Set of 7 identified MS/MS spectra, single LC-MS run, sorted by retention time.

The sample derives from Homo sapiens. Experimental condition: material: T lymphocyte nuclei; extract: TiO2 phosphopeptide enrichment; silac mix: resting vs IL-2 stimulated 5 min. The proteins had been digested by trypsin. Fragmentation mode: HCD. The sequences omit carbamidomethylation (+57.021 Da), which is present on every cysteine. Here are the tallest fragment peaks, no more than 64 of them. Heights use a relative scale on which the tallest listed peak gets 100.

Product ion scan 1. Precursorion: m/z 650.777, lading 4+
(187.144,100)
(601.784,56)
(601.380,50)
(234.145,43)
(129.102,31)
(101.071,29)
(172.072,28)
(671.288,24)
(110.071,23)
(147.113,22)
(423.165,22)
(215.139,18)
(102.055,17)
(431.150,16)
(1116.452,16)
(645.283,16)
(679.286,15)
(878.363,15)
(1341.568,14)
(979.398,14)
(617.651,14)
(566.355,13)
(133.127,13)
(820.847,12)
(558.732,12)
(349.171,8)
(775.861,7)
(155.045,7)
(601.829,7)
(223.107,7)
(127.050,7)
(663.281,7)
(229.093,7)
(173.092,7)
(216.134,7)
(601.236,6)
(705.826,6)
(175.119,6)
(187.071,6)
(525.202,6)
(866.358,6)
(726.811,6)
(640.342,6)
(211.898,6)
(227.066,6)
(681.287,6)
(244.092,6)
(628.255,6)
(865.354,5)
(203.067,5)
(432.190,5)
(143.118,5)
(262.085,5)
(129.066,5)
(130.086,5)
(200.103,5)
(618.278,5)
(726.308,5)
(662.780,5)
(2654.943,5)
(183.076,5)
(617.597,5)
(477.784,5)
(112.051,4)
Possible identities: {"TLNGGSDAQDGNQPQHNGESNEDSK as its M+1 isotope": "85%"}
Modified residues: none
Chemical formula: C100H155N35O47
Order taken from the database: T1-L2, N3-D7, A8-Q9, G11-Q13, P14-Q15, G18-E19, S20-E22
Fragment matches:
| m/z | ion |
|---|---|
| 147.113 | y1 |
| 234.145 | y2 |
| 349.171 | y3 |
| 679.286 | y6 |
| 865.354 | y8 |
| 979.398 | y9 |
| 1116.452 | y10 |
| 558.732 | y10^2+ |
| 1341.568 | y12 |
| 671.288 | y12^2+ |
| 820.847 | y15^2+ |
| 878.363 | y16^2+ |
| 215.139 | b2 |
| 645.283 | b7 |
| 129.102 | y1-H2O |
| 130.086 | y1-NH3 |
| 216.134 | y2-H2O |
| 662.780 | y12-NH3^2+ |
| 726.308 | y13-H2O^2+ |
| 628.255 | b7-NH3 |
| 187.144 | a2 |
| 172.072 | NG internal |
| 187.071 | DA internal |
| 200.103 | AQ internal |
| 203.067 | SD internal |
| 229.093 | NGG internal |
| 244.092 | QD internal |
| 663.281 | PQHNGE internal |
| 101.071 | immonium Q |
| 102.055 | immonium E |
| 110.071 | immonium H |
| 726.811 | y13-H2O^2+ iso1 |
| 866.358 | y8 iso1 |

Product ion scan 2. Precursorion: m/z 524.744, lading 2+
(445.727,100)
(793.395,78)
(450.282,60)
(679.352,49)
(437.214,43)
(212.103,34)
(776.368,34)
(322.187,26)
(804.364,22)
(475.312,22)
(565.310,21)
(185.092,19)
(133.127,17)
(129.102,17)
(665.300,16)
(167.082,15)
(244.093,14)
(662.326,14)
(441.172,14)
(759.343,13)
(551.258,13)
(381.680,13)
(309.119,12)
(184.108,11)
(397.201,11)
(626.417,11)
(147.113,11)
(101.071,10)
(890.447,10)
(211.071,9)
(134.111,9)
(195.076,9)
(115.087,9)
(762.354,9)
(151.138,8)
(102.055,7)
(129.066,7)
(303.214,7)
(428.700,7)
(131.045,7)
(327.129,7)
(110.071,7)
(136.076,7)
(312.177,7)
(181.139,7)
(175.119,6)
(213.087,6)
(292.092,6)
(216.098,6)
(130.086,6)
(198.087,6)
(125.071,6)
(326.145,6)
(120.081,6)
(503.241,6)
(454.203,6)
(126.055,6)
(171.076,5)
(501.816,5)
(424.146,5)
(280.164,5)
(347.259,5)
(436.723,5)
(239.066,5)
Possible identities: {"[Carbamyl]-DPNNDFRK": "99%"}
Modified residues: carbamylation on the N-terminus
Chemical formula: C43H65N15O16
Order taken from the database: none
Fragment matches:
| m/z | ion |
|---|---|
| 147.113 | y1 |
| 303.214 | y2 |
| 450.282 | y3 |
| 565.310 | y4 |
| 679.352 | y5 |
| 793.395 | y6 |
| 397.201 | y6^2+ |
| 890.447 | y7 |
| 445.727 | y7^2+ |
| 129.102 | y1-H2O |
| 130.086 | y1-NH3 |
| 662.326 | y5-NH3 |
| 776.368 | y6-NH3 |
| 436.723 | y7-H2O^2+ |
| 437.214 | y7-NH3^2+ |
| 131.045 | a1 |
| 184.108 | PN-CO internal |
| 212.103 | PN internal |
| 326.145 | PNN internal |
| 441.172 | PNND internal |
| 120.081 | immonium F |

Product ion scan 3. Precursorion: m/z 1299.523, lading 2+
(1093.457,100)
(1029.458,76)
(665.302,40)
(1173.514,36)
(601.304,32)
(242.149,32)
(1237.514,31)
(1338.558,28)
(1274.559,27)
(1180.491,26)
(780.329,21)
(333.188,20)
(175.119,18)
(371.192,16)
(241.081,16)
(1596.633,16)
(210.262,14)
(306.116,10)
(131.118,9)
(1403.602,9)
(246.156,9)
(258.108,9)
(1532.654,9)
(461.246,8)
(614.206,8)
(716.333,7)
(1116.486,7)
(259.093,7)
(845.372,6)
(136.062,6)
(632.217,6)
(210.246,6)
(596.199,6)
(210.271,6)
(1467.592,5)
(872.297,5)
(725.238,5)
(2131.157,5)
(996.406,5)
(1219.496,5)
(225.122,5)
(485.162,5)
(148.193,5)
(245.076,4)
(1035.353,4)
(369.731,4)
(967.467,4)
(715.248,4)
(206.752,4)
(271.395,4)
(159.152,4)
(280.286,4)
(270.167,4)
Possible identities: {"LQEEGGGSDEEETGSPSEDGM[Oxidation]QSAR": "99%"}
Modified residues: oxidation on M21
Chemical formula: C99H156N30O50S
Order taken from the database: L1-Q2, E4-E10, S17-E18, G20-M21
Fragment matches:
| m/z | ion |
|---|---|
| 175.119 | y1 |
| 246.156 | y2 |
| 333.188 | y3 |
| 461.246 | y4 |
| 665.302 | y6 |
| 780.329 | y7 |
| 996.406 | y9 |
| 1093.457 | y10 |
| 1180.491 | y11 |
| 1237.514 | y12 |
| 1338.558 | y13 |
| 1467.592 | y14 |
| 1596.633 | y15 |
| 242.149 | b2 |
| 371.192 | b3 |
| 601.304 | y6-CH4SO |
| 716.333 | y7-CH4SO |
| 845.372 | y8-CH4SO |
| 1029.458 | y10-CH4SO |
| 1116.486 | y11-CH4SO |
| 1173.514 | y12-CH4SO |
| 1219.496 | y12-H2O |
| 1274.559 | y13-CH4SO |
| 1403.602 | y14-CH4SO |
| 1532.654 | y15-CH4SO |
| 225.122 | b2-NH3 |
| 241.081 | EE-H2O internal |
| 245.076 | DE internal |
| 258.108 | QE internal |
| 259.093 | EE internal |

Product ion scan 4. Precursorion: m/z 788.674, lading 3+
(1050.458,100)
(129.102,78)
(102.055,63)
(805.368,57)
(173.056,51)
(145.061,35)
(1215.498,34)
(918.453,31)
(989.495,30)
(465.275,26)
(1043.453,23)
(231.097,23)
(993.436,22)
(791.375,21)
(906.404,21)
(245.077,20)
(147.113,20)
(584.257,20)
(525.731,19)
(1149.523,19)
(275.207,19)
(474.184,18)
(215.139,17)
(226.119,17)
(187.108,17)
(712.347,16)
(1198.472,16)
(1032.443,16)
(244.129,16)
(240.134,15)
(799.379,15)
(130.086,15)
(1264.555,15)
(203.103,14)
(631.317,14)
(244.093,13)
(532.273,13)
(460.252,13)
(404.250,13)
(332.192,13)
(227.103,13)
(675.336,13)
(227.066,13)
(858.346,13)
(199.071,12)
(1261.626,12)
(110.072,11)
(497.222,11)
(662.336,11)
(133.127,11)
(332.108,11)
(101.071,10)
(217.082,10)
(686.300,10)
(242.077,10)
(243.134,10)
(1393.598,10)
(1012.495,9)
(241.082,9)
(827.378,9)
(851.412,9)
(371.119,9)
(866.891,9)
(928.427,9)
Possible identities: {"[Carbamyl]-ESEDKPEIEDVGSDEEEEKK": "99%"}
Modified residues: carbamylation on the N-terminus
Chemical formula: C95H150N24O46
Order taken from the database: S2-K5, P6-E7
Fragment matches:
| m/z | ion |
|---|---|
| 147.113 | y1 |
| 275.207 | y2 |
| 404.250 | y3 |
| 662.336 | y5 |
| 791.375 | y6 |
| 906.404 | y7 |
| 993.436 | y8 |
| 497.222 | y8^2+ |
| 1050.458 | y9 |
| 525.731 | y9^2+ |
| 1149.523 | y10 |
| 1264.555 | y11 |
| 1393.598 | y12 |
| 866.891 | y15^2+ |
| 173.056 | b1 |
| 858.346 | b7 |
| 1215.498 | b10 |
| 686.300 | b12^2+ |
| 129.102 | y1-H2O |
| 130.086 | y1-NH3 |
| 1032.443 | y9-H2O |
| 242.077 | b2-H2O |
| 371.119 | b3-H2O |
| 1198.472 | b10-NH3 |
| 145.061 | a1 |
| 199.071 | SE-H2O internal |
| 215.139 | EI-CO internal |
| 217.082 | SE internal |
| 227.066 | ED-H2O internal |
| 227.103 | PE internal |
| 243.134 | EI internal |
| 244.129 | DK internal |
| 245.077 | ED internal |
| 332.108 | SED internal |
| 584.257 | PEIED internal |
| 102.055 | immonium E |

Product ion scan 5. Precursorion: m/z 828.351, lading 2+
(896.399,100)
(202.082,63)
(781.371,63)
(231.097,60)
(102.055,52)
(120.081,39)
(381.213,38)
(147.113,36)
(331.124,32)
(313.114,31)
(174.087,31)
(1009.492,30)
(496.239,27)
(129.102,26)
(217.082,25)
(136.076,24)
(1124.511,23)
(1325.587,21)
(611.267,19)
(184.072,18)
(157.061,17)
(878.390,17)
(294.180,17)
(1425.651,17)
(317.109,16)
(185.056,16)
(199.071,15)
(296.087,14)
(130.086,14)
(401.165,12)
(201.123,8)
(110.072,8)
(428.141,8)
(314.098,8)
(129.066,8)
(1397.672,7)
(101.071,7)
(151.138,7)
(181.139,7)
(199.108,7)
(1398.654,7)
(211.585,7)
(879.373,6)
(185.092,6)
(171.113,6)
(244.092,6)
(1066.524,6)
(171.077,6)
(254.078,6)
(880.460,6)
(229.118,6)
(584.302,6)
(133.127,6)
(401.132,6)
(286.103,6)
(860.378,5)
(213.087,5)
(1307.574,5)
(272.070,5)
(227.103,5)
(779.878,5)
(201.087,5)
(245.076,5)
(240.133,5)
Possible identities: {"NSESNDLN[Deamidated]GLDDSFK": "99%"}
Modified residues: deamidation on N8
Chemical formula: C67H102N18O31
Order taken from the database: N1-S2, S4-N5, G9-L10
Fragment matches:
| m/z | ion |
|---|---|
| 147.113 | y1 |
| 294.180 | y2 |
| 381.213 | y3 |
| 496.239 | y4 |
| 611.267 | y5 |
| 781.371 | y7 |
| 896.399 | y8 |
| 1009.492 | y9 |
| 1124.511 | y10 |
| 1325.587 | y12 |
| 202.082 | b2 |
| 331.124 | b3 |
| 129.102 | y1-H2O |
| 130.086 | y1-NH3 |
| 878.390 | y8-H2O |
| 879.373 | y8-NH3 |
| 1307.574 | y12-H2O |
| 184.072 | b2-H2O |
| 185.056 | b2-NH3 |
| 313.114 | b3-H2O |
| 314.098 | b3-NH3 |
| 401.132 | b4-NH3 |
| 174.087 | a2 |
| 171.113 | GL internal |
| 199.071 | SE-H2O internal |
| 201.123 | DL-CO internal |
| 217.082 | SE internal |
| 229.118 | DL internal |
| 317.109 | SND internal |
| 401.165 | DLN[Deamidated]G internal |
| 102.055 | immonium E |
| 120.081 | immonium F |

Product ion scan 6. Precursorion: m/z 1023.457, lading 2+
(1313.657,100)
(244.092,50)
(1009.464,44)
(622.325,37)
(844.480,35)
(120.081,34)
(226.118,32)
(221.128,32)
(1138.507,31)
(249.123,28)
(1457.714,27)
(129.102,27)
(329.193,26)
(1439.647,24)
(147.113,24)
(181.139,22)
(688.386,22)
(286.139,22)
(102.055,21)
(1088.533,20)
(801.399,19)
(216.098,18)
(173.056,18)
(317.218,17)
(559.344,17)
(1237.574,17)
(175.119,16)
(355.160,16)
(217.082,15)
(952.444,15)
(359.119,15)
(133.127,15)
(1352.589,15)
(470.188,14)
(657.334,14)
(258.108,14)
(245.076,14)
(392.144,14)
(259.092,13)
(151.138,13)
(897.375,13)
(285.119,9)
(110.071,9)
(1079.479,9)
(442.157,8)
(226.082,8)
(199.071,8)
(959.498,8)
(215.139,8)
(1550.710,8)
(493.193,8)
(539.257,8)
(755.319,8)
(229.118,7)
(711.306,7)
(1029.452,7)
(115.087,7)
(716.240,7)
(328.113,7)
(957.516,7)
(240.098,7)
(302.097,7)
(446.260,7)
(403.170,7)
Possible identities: {"NEN[Deamidated]TEGSPQEDGVELEGLK": "90%", "N[Deamidated]ENTEGSPQEDGVELEGLK": "10%"}
Localization is not certain.
Modified residues: deamidation on N3
Chemical formula: C83H132N22O38
Order taken from the database: N1-E2, T4-E5, G6-S7, P8-E10, G12-V13, G17-L18
Fragment matches, taking the likeliest candidate:
| m/z | ion |
|---|---|
| 147.113 | y1 |
| 317.218 | y3 |
| 446.260 | y4 |
| 559.344 | y5 |
| 688.386 | y6 |
| 844.480 | y8 |
| 959.498 | y9 |
| 1313.657 | y12 |
| 657.334 | y12^2+ |
| 1457.714 | y14 |
| 244.092 | b2 |
| 359.119 | b3 |
| 129.102 | y1-H2O |
| 226.082 | b2-H2O |
| 442.157 | b4-H2O |
| 716.240 | b7-NH3 |
| 216.098 | a2 |
| 286.139 | GVE internal |
| 302.097 | EDG internal |
| 355.160 | PQE internal |
| 470.188 | PQED internal |
| 102.055 | immonium E |

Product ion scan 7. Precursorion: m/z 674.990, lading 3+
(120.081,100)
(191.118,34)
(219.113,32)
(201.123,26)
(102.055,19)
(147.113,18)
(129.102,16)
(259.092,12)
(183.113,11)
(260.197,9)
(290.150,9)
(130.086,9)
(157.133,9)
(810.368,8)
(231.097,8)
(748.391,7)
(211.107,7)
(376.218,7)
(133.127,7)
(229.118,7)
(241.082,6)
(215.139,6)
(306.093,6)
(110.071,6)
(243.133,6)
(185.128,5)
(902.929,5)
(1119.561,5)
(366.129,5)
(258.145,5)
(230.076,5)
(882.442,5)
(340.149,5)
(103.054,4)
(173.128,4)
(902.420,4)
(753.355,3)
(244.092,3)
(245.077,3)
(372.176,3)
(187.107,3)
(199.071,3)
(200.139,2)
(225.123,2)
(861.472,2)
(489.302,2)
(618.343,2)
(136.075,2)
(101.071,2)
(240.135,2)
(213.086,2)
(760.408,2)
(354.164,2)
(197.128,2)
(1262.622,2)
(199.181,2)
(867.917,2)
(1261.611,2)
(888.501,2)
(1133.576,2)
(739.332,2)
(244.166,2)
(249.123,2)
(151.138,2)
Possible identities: {"FAALDNEEEDKEEEIIK as its M+1 isotope": "90%"}
Modified residues: none
Chemical formula: C87H136N20O35
Order taken from the database: F1-A2, D5-E7, E8-D10, E12-I15
Fragment matches:
| m/z | ion |
|---|---|
| 147.113 | y1 |
| 260.197 | y2 |
| 760.408 | y6 |
| 888.501 | y7 |
| 1261.611 | y10 |
| 810.368 | y13^2+ |
| 902.420 | y15^2+ |
| 219.113 | b2 |
| 290.150 | b3 |
| 129.102 | y1-H2O |
| 130.086 | y1-NH3 |
| 191.118 | a2 |
| 157.133 | AL-CO internal |
| 185.128 | AL internal |
| 201.123 | LD-CO internal |
| 215.139 | EI-CO internal |
| 225.123 | EI-H2O internal |
| 229.118 | LD internal |
| 230.076 | DN internal |
| 231.097 | EE-CO internal |
| 240.135 | KE-H2O internal |
| 241.082 | EE-H2O internal |
| 243.133 | EI internal |
| 244.092 | NE internal |
| 245.077 | ED internal |
| 258.145 | KE internal |
| 259.092 | EE internal |
| 354.164 | EEI-H2O internal |
| 372.176 | EEI internal |
| 102.055 | immonium E |
| 120.081 | immonium F |
| 902.929 | y15^2+ iso1 |
| 1262.622 | y10 iso1 |